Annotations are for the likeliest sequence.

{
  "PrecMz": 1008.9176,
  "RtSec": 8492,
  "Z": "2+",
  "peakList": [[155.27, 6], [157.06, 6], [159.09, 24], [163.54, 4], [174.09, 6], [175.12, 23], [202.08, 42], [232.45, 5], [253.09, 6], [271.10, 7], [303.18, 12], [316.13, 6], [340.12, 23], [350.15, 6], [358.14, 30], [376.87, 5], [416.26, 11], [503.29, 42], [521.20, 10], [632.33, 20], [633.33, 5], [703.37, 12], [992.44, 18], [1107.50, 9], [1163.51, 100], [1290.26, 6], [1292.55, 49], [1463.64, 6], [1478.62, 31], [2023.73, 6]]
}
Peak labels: 175.12 (y1), 303.18 (y2), 416.26 (y3), 503.29 (y4), 632.33 (y5), 703.37 (y6), 992.44 (y8), 1163.51 (y10), 1292.55 (y11), 1478.62 (y12), 202.08 (b2), 271.10 (b3-H2O), 358.14 (b4-H2O), 521.20 (b5-H2O), 174.09 (a2), 316.13 (WE internal), 350.15 (YW internal), 159.09 (imm(W))
Call: NSSSYWEGNC[Carbamidomethyl]EAESLQR [high, 99%]
Elemental formula: C82H121N25O33S; Theoretical neutral mass: 2015.8279 Da; Mass error: -3.6 ppm; Source protein: threonine--tRNA ligase (TRIADDRAFT_50865, B3S7Z1)

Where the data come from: Source species: Trichoplax sp. H2. Sample conditions: material: whole animals. The digest was prepared with trypsin. Which instrument and fragmentation? Q Exactive and HCD.